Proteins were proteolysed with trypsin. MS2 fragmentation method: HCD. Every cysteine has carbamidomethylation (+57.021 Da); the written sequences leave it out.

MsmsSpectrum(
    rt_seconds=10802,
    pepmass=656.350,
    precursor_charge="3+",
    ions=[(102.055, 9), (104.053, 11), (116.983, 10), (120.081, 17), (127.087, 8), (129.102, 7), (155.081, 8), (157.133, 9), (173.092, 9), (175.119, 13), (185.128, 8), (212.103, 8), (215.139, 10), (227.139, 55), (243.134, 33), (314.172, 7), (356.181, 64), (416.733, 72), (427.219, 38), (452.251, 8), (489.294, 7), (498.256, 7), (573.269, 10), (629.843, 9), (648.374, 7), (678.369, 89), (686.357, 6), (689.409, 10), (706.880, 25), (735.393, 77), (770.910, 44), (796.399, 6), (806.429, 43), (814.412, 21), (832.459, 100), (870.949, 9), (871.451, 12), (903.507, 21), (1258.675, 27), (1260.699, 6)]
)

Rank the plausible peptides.
(+42.01)-ALEAAGGPPEETLSLWKR
Estimated confidence: 0.99

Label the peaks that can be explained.
175.119 y1, 489.294 y3, 689.409 y5, 1258.675 y10, 629.843 y10²⁺, 678.369 y11²⁺, 706.880 y12²⁺, 735.393 y13²⁺, 770.910 y14²⁺, 806.429 y15²⁺, 870.949 y16²⁺, 227.139 b2, 356.181 b3, 427.219 b4, 498.256 b5, 127.087 int GP-CO, 155.081 int GP, 212.103 int GGP, 215.139 int TL, 243.134 int LE, 314.172 int LEA, 102.055 immonium E, 871.451 y16²⁺ iso1

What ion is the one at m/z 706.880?
The ion at m/z 706.880 is y12²⁺, corresponding to the last 12 residues (GPPEETLSLWKR), charge 2+.